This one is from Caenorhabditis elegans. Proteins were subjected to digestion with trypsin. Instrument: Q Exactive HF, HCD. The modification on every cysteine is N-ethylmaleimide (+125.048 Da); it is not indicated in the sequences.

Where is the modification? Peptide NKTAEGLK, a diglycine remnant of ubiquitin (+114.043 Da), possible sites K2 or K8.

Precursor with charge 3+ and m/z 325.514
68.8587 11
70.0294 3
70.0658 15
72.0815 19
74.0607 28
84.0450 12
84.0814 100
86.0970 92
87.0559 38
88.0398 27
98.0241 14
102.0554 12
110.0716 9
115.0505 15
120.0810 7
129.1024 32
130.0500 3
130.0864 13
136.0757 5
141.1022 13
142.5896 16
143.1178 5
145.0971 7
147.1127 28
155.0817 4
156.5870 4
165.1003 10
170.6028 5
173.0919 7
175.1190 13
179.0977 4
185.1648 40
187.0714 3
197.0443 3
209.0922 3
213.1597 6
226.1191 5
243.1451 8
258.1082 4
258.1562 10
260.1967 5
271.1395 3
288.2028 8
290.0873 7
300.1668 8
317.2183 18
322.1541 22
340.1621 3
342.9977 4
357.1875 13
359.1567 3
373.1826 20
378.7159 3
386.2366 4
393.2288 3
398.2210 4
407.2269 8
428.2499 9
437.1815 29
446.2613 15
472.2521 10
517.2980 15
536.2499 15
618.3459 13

The modification sits at K2, so the peptide is NK[+114.0429]TAEGLK. Placement on K2 fits y1^2 at 74.0607, y1 at 147.1127 and y3 at 317.2183; placement on K8 does not.

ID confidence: 99%
Marked peaks: 84.0814 = immonium K-NH3; 86.0970 = immonium L/I; 87.0559 = a1; 129.1024 = y1-H2O; 74.0607 = y1^2; 147.1127 = y1; 317.2183 = y3; 446.2613 = y4; 517.2980 = y5; 357.1875 = b2; 618.3459 = y6; 130.0864 = y1-NH3; 102.0554 = immonium E; 84.0450 = immonium E-H2O; 428.2499 = y4-H2O; 260.1967 = y2; 258.1082 = int AEG; 179.0977 = b2^2; 340.1621 = b2-NH3; 359.1567 = int TAEG